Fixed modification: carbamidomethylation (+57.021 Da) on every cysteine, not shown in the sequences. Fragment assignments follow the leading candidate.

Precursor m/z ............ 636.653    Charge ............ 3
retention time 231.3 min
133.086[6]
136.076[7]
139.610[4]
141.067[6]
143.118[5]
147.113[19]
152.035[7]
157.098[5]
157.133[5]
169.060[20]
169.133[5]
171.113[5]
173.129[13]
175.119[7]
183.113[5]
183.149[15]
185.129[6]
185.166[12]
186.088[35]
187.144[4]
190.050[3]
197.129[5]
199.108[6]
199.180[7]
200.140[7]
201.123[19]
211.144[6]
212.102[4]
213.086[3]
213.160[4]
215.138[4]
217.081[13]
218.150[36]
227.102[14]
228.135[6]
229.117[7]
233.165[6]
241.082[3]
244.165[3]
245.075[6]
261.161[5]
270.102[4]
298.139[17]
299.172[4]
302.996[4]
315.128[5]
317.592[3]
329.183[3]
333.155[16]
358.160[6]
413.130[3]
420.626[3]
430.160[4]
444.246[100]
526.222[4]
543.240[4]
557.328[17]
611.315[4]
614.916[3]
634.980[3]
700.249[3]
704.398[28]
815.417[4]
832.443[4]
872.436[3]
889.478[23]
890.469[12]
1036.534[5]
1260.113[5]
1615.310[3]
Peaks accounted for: 444.246 [y4], 218.150 [y2], 186.088 [b2], 704.398 [y6], 889.478 [y8], 169.060 [b2-17], 201.123 [y2-17], 147.113 [y1], 557.328 [y5], 298.139 [internal PEA], 333.155 [internal FGQ], 183.149 [internal LP-28], 227.102 [internal PE], 217.081 [internal SE], 229.117 [internal DL], 200.140 [y2-18], 233.165 [internal FL-28], 211.144 [internal LP], 199.108 [internal PE-28], 245.075 [internal ED], 358.160 [internal EDL], 1036.534 [y9], 315.128 [b3], 261.161 [internal FL], 543.240 [b5], 430.160 [b4], 329.183 [y3-18], 413.130 [b4-17]
Top hit: GQEDLLSEFGQFLPEAK
ID confidence: 99%
Modifications: none
Calculated mass: 1906.9313 Da
Bonds covered: 11 of 16
Protein: Paired amphipathic helix protein Sin3b (SIN3B, O75182)
Residues: 223-239
Species: Homo sapiens
Measured neutral mass: 1906.937 Da
Order not shown by the fragments: G1-Q2, L6-E8, G10-Q11, P14-E15

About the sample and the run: The sample under study is from Homo sapiens. Experimental condition: material: cell line; strain: HEYA8. The proteins had been digested by trypsin. Fragmented using HCD.